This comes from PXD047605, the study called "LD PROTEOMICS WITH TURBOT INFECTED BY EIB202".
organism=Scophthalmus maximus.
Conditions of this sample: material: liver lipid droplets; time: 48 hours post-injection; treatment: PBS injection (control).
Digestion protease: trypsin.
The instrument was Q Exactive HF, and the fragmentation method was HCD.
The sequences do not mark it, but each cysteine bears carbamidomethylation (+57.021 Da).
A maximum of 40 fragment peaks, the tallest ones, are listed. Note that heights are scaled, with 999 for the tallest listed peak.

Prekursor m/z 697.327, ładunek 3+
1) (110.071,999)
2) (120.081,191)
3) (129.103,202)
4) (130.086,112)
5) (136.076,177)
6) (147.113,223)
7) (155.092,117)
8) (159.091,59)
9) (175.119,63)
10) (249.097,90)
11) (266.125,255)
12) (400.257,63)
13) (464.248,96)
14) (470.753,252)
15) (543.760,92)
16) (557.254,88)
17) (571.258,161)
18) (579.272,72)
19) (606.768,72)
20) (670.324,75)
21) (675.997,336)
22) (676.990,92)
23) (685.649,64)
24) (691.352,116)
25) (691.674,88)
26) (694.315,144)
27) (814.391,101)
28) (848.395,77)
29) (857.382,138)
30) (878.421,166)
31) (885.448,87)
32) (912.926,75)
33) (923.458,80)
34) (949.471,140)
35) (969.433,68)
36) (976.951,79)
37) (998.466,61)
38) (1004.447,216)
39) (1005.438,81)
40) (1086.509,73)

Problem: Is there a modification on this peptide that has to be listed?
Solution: Yes. Modification(s): deamidation on N14 and oxidation on M15.

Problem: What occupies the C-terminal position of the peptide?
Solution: The residue is lysine (K).

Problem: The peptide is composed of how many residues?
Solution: Number of residues: 18.

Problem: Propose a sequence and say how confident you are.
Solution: HQEVAEYFHAGLEN(deam)M(ox)GLK
Probability correct: 0.98

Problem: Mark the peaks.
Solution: 147.113: y1, 464.248: y4, 579.272: y5, 878.421: y8, 949.471: y9, 1086.509: y10, 543.760: y10^2+, 848.395: y15^2+, 912.926: y16^2+, 976.951: y17^2+, 266.125: b2, 694.315: b6, 857.382: b7, 1004.447: b8, 571.258: b9^2+, 606.768: b10^2+, 129.103: y1-H2O, 130.086: y1-NH3, 400.257: y4-CH4SO, 249.097: b2-NH3, 110.071: immonium H, 120.081: immonium F, 136.076: immonium Y

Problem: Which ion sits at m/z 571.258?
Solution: At m/z 571.258: b9^2+, corresponding to the first 9 residues (HQEVAEYFH), charge 2+.

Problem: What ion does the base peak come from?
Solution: The annotation at m/z 110.071 is immonium H, which stands for the immonium ion of histidine.

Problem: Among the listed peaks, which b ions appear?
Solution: b2, b6, b7, b8, b9 and b10.

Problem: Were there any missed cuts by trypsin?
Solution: Zero missed sites.